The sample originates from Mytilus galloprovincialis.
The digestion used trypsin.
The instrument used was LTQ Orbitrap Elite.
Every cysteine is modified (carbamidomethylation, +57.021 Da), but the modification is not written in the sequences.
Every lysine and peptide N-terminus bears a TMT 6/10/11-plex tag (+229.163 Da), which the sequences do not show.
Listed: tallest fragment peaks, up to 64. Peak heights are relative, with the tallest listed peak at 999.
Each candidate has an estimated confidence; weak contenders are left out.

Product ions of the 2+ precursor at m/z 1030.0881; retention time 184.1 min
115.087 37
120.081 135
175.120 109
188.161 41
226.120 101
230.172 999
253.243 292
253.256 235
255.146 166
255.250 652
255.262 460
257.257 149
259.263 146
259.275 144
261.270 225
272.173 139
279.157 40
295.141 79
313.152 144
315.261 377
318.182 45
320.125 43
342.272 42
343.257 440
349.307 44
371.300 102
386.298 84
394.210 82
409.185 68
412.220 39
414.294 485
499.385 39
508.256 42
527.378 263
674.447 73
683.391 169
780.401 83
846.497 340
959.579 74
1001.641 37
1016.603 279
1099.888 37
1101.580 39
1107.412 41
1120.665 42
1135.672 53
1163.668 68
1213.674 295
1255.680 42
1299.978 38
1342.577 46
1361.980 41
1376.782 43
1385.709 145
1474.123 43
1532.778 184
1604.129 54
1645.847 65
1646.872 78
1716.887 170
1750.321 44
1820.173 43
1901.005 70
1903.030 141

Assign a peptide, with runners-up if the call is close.
#1 IALFGDLGFVNPQSVPR (99%)

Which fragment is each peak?
120.081 = Imm-F, 175.120 = y1, 226.120 = int PQ, 230.172 = whole tag, 255.146 = y2-NH3, 272.173 = y2, 295.141 = int PQS-H2O, 313.152 = int PQS, 315.261 = a1, 318.182 = int LFG, 320.125 = int FGD, 343.257 = b1, 386.298 = a2, 412.220 = int PQSV, 414.294 = b2, 499.385 = a3, 527.378 = b3, 674.447 = b4, 683.391 = y6, 780.401 = y7-NH3, 846.497 = b6, 959.579 = b7, 1016.603 = b8, 1135.672 = a9, 1163.668 = b9, 1213.674 = y11, 1376.782 = b11, 1385.709 = y13, 1532.778 = y14

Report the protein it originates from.
Purple acid phosphatase (MGAL_10B050541, A0A8B6CEP5), residues 140 to 156.

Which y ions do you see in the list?
y1, y2, y6, y11, y13 and y14.

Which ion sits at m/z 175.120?
The ion at m/z 175.120 is y1, corresponding to the last residue (R), charge 1+.

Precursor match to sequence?
The calculated m/z comes out at 1030.0805, for an error of +7.4 ppm.